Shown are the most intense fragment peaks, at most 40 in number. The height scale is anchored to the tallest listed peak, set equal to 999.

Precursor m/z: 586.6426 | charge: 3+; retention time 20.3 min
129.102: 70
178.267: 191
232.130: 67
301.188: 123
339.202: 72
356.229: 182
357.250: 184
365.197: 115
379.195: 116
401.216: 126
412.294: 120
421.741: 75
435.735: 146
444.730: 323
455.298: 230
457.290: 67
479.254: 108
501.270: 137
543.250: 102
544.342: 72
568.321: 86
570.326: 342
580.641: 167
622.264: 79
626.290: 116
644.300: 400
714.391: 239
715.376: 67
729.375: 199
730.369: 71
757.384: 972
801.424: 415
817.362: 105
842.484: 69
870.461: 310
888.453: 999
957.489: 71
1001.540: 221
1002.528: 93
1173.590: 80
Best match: SSRPDTLLSSEQRPGK [firm]
Modifications: none | Calculated monoisotopic mass: 1756.9068 Da | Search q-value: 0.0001 | Species: Mus musculus | Neutral mass: 1756.906 Da | Stretches of unproven order: S1-D5, P14-K16
Ions assigned: 129.102 y1-H2O; 301.188 y3; 379.195 b7 2+; 401.216 y7 2+; 435.735 b8 2+; 444.730 y8 2+; 457.290 y4; 479.254 b9 2+; 501.270 y9 2+; 543.250 b5; 568.321 y5-NH3; 580.641 precursor-H2O 3+; 626.290 b6-H2O; 644.300 b6; 714.391 y6; 729.375 b13 2+; 757.384 b7; 801.424 y7; 870.461 b8; 888.453 y8; 957.489 b9; 1001.540 y9; 1173.590 b11

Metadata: Source species: Mus musculus. 80S monosomes isolated; proteins extracted in urea buffer, trypsin digested, desalted on tC18 Sep-Pak; nanoLC (Easy-nLC 1200, PepMap C18 trap and 25 cm analytical column) coupled to Orbitrap Fusion Lumos. The sample: material: brain; time: adult; extract: 80S ribosome (monosome) proteins. Peptides were produced with trypsin as the protease. How were the spectra acquired? On Orbitrap Fusion Lumos, using HCD.